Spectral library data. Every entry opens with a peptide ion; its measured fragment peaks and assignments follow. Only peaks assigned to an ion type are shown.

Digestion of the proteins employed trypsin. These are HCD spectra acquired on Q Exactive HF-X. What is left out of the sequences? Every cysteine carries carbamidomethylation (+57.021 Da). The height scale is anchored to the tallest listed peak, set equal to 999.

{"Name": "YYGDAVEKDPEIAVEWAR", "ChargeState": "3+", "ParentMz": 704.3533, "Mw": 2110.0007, "masses": [136.078, 175.121, 244.096, 299.143, 327.138, 336.124, 343.167, 432.241, 535.795, 561.285, 657.357, 660.355, 721.883, 731.393, 806.934, 844.480, 892.956, 1041.457, 1070.577, 1185.605, 1267.567], "heights": [999, 123, 118, 799, 147, 44, 62, 137, 47, 221, 62, 252, 46, 351, 56, 136, 225, 54, 367, 152, 55], "assignment": ["immonium Y", "y1", "int GDA", "a2", "b2", "int YGD", "int GDAV", "y3", "y9 2+", "y4", "y11 2+", "y5", "y12 2+", "y6", "y14 2+", "y7", "y16 2+", "b9", "y9", "y10", "b11"]}
Confidence: confident, 99%

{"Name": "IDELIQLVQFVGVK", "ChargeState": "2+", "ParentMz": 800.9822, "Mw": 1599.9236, "masses": [147.115, 229.121, 243.138, 245.080, 303.205, 358.165, 402.275, 471.253, 549.346, 677.401, 776.477, 889.558, 1000.601, 1017.628, 1130.703], "heights": [183, 398, 111, 179, 258, 999, 186, 673, 216, 178, 350, 341, 190, 664, 360], "assignment": ["y1", "b2", "int EL", "int DE", "y3", "b3", "y4", "b4", "y5", "y6", "y7", "y8", "y9-NH3", "y9", "y10"]}
Confidence: confident, 99%